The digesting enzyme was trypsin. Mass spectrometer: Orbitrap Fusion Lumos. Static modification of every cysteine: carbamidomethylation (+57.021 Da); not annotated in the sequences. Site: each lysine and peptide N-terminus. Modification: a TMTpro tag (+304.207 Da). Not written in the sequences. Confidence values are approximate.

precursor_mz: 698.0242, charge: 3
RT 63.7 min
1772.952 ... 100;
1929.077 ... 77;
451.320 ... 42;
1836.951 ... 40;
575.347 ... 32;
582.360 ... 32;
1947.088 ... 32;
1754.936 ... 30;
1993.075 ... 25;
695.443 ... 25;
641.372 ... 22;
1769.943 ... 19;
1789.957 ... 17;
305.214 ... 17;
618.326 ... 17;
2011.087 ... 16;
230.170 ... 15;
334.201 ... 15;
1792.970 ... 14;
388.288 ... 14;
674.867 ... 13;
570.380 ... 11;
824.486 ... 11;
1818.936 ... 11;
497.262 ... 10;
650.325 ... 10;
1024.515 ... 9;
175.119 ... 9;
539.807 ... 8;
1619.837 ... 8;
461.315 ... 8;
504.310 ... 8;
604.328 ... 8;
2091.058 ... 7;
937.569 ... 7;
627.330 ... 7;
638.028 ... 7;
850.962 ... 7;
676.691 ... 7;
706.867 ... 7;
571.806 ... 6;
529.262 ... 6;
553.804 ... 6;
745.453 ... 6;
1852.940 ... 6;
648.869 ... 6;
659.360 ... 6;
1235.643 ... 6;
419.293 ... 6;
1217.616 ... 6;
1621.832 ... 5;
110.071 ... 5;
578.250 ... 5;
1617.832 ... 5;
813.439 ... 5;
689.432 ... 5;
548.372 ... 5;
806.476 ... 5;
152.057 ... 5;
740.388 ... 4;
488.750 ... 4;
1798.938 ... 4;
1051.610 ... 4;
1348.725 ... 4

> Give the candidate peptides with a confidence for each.
RHS(+79.97)M(+15.99)ENLELMK [very high, 99%]

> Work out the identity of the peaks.
110.071 H immonium | 305.214 whole tag | 334.201 b3-H3PO4++ | 451.320 y1 | 461.315 b1 | 529.262 b6-H3PO4++ | 570.380 a2 | 578.250 b6++ | 582.360 y2 | 650.325 b8-H3PO4++ | 676.691 parent-CH4SO+++ | 695.443 y3 | 706.867 b9-H3PO4++ | 806.476 y4-H2O | 824.486 y4 | 937.569 y5 | 1051.610 y6

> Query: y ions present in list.
y1, y2, y3, y4, y5 and y6.